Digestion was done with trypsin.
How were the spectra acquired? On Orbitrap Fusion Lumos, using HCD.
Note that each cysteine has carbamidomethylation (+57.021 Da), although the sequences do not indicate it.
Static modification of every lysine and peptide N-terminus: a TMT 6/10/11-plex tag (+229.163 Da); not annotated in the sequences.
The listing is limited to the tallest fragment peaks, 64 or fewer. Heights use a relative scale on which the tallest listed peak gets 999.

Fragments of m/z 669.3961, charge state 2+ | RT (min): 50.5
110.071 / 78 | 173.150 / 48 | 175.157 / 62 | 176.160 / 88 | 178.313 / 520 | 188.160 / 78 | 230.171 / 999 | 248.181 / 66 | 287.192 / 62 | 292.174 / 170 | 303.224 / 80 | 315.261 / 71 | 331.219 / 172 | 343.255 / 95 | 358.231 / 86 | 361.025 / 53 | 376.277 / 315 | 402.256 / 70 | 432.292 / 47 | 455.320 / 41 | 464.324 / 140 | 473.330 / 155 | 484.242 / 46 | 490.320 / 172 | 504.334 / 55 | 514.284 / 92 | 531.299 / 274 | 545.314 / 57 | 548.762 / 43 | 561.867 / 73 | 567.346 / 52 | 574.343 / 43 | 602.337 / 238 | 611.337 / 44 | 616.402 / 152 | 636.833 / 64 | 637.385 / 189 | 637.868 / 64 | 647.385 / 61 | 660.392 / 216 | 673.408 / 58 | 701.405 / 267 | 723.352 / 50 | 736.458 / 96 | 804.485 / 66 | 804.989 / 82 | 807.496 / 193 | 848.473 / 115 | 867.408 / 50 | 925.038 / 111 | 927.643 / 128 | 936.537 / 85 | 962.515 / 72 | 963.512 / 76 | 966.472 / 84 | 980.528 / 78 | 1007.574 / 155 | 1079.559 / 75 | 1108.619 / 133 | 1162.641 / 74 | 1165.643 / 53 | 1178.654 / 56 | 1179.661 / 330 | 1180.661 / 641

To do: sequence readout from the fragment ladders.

The precursor is at m/z 669.3961, its charge is 2+, and its neutral mass is 1336.778 Da.

y-ion ladder, read starting at the C-terminus, from H2O plus a proton (19.018):
y1 376.277: +357.259 = K(+229.16)
y2 490.320: +114.043 = N
y3 637.385: +147.065 = F
y4 736.458: +99.073 = V
y5 807.496: +71.038 = A
y6 936.537: +129.041 = E
y7 1007.574: +71.037 = A
Spacing between the final y ion and MH+: 330.21 = T with the terminal +229.16

We read the b series from the N-terminus, starting from a proton (1.007):
b1 331.219: +330.212 = T with the terminal +229.16
b2 402.256: +71.037 = A
b3 531.299: +129.043 = E
b4 602.337: +71.038 = A
b5 701.405: +99.068 = V
b6 848.473: +147.068 = F
b7 962.515: +114.042 = N
From the end of the b ladder to the whole peptide (MH+, less water): 357.26 = K(+229.16)

The peptide in the match is TAEAVFNK, at 1336.776 Da by calculation.

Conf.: near certain
Peak identities: 230.171 (intact tag) | 303.224 (a1) | 331.219 (b1) | 376.277 (y1) | 402.256 (b2) | 490.320 (y2) | 531.299 (b3) | 574.343 (a4) | 602.337 (b4) | 637.385 (y3) | 660.392 (parent-H2O²⁺) | 673.408 (a5) | 701.405 (b5) | 736.458 (y4) | 807.496 (y5) | 848.473 (b6) | 936.537 (y6) | 962.515 (b7) | 963.512 (b7 isotope) | 1007.574 (y7)